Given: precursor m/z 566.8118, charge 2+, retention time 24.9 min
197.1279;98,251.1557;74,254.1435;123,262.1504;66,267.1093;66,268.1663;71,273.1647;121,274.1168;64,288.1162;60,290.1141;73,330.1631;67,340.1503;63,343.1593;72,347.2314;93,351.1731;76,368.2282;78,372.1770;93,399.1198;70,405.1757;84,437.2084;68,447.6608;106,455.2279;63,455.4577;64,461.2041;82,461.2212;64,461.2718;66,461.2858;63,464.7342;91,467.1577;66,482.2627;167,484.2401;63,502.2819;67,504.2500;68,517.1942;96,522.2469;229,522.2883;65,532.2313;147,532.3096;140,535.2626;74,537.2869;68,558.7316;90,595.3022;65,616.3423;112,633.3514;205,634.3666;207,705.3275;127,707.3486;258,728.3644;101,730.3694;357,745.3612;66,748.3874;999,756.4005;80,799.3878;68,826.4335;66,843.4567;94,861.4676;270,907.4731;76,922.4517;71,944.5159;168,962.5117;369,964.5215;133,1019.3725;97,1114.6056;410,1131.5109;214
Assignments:
461.2718 y5
532.3096 y6
633.3514 y7
748.3874 y8
861.4676 y9
962.5117 y10
730.3694 y8-H2O
843.4567 y9-H2O
944.5159 y10-H2O
522.2883 y11-H2O(2+)
482.2627 b5-H2O
826.4335 b9-H2O
330.1631 internal TLD
Leading candidate: AVTLDTATAAAK - near certain, 99%
PTMs: none; Error: -4.0 ppm; Explained intensity: 37%; Cleavages seen: 6 of 11; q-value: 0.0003; Protein: M16 family peptidase (CCNA_02661, A0A0H3CB39); Organism: Caulobacter vibrioides; Observed mass: 1131.609 Da; Order taken from the database: A1-V2, T8-K12

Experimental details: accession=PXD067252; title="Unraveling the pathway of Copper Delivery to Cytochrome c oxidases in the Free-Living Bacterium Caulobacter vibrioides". The sample material stems from Caulobacter vibrioides NA1000. Sample details: strain: NA1000; material: whole cells. The peptides come from proteins digested with trypsin. Spectrometer: timsTOF Pro.